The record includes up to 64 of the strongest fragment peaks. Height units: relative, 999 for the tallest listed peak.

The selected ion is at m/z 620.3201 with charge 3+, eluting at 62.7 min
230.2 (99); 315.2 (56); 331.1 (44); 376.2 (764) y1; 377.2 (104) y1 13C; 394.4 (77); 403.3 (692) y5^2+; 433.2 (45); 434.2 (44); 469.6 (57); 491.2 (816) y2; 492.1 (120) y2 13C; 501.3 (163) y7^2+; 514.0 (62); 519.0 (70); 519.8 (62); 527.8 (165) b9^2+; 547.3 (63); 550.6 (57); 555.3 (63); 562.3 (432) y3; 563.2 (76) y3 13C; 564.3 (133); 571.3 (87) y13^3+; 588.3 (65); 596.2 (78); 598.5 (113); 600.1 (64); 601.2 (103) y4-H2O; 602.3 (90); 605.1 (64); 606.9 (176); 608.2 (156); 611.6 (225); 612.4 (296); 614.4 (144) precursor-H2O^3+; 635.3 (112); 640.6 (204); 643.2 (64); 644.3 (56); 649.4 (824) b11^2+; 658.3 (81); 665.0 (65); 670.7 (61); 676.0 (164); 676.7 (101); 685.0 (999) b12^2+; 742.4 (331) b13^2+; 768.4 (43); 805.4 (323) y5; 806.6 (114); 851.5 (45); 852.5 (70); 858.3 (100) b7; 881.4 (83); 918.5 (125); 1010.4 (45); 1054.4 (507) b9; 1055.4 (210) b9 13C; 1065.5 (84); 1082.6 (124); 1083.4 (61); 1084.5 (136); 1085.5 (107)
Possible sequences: {"FVIHC(cam)NSPVWGADK(tmt)": 0.99}
Modified residues: carbamidomethylation on C5 and a TMT 6/10/11-plex tag on K14
Precursor error: -0.8 ppm
Matched intensity: 62%
Cleavages seen: 6 of 13
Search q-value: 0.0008
Source protein: Core histone macro-H2A.1 (MACROH2A1, O75367)
Taxon: Homo sapiens
Neutral mass: 1857.938 Da
Order not fixed by the main ion series: V2-S7, P8-V9, W10-G11

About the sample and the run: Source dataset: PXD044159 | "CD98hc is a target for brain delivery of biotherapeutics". The sample is from Homo sapiens. The proteins underwent trypsin digestion. Fragment spectra were generated by CID and measured on Orbitrap Fusion. Low-resolution MS/MS; allow 0.5 m/z on fragment masses.